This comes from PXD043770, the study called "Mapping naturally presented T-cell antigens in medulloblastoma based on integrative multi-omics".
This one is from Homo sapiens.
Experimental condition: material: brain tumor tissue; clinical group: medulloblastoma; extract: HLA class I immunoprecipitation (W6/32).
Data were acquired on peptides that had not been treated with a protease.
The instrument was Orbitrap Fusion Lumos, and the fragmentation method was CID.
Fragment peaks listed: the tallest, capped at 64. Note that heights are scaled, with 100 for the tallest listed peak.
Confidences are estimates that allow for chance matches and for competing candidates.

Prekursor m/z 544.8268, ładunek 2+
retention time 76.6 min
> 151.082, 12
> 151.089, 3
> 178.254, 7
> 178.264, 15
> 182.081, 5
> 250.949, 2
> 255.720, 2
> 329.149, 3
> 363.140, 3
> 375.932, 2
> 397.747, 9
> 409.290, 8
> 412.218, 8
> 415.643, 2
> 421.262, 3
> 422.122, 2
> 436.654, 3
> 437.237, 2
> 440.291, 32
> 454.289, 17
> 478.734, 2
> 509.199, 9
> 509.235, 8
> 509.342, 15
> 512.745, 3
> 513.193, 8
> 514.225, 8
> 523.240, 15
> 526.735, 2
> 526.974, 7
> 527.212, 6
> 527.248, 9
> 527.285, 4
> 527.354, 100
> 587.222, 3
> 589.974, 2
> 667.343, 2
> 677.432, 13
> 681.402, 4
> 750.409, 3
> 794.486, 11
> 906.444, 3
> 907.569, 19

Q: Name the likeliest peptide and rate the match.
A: SPNILRLIY (prob. 99%)

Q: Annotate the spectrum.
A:
y1 182.081
b7^2 397.747
b4 412.218
b8^2 454.289
y5 677.432
b6 681.402
b7 794.486
b8 907.569

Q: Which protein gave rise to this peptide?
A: Ubiquitin-like protein 3 (UBL3, O95164), residues 54 to 62.